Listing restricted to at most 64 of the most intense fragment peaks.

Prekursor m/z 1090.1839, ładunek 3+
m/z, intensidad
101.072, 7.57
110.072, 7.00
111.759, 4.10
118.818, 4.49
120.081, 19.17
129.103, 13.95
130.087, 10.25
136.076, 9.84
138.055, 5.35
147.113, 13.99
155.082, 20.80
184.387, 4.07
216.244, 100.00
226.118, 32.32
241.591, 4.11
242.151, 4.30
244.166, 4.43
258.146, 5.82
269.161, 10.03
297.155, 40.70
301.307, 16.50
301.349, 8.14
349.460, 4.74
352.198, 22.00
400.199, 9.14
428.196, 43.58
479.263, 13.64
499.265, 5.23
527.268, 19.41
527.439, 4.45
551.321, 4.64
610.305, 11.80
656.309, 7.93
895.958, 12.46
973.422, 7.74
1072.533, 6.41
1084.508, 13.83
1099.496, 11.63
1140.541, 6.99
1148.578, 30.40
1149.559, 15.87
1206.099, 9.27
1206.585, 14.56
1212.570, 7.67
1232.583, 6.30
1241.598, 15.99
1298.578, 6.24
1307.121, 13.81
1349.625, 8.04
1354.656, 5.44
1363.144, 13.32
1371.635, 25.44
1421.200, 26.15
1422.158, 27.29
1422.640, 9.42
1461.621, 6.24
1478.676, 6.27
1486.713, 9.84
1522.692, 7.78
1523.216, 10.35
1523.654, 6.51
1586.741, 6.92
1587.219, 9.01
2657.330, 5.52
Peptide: PGAAMVEMADGYAVDRAITHLNNNFMFGQK (confidence 99%)
PTMs: none
Elemental formula: C142H218N40O43S3
Precursor mass error: +1.1 ppm
Bonds covered: 16 of 29
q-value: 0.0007
Source protein: Heterogeneous nuclear ribonucleoprotein L (Hnrnpl, Q8R081)
Residues: 416-445
Organism: Mus musculus
Measured neutral mass: 3267.530 Da
Labelled peaks: 147.11 y1 +K, 479.26 y4 +FGQ, 610.31 y5 +M, 1099.50 y9, 1212.57 y10 +L, 1349.63 y11 +H, 895.96 y15(2+), 1148.58 y20(2+), 1206.10 y21(2+) +D, 1241.60 y22(2+) +A, 1307.12 y23(2+) +M, 1371.64 y24(2+) +E, 1421.20 y25(2+) +V, 1486.71 y26(2+) +M, 155.08 b2 +PG, 226.12 b3 +A, 297.16 b4 +A, 428.20 b5 +M, 527.27 b6 +V, 656.31 b7 +E, 973.42 b10 +MAD, 129.10 y1-18, 130.09 y1-17, 258.15 y2-17, 1232.58 y22-18(2+), 1363.14 y24-17(2+), 269.16 a4, 400.20 a5, 1084.51 precursor-17(3+), 352.20 ITH internal, 101.07 Imm-Q, 110.07 Imm-H, 120.08 Imm-F, 136.08 Imm-Y

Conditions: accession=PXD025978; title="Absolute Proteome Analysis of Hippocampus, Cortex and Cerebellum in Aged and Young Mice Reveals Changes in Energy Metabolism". Organism: Mus musculus. Experimental condition: strain: C57BL/10J; extract: SDS lysate, MED FASP LysC and trypsin digest. Protease: trypsin. Acquired on Q Exactive HF with HCD.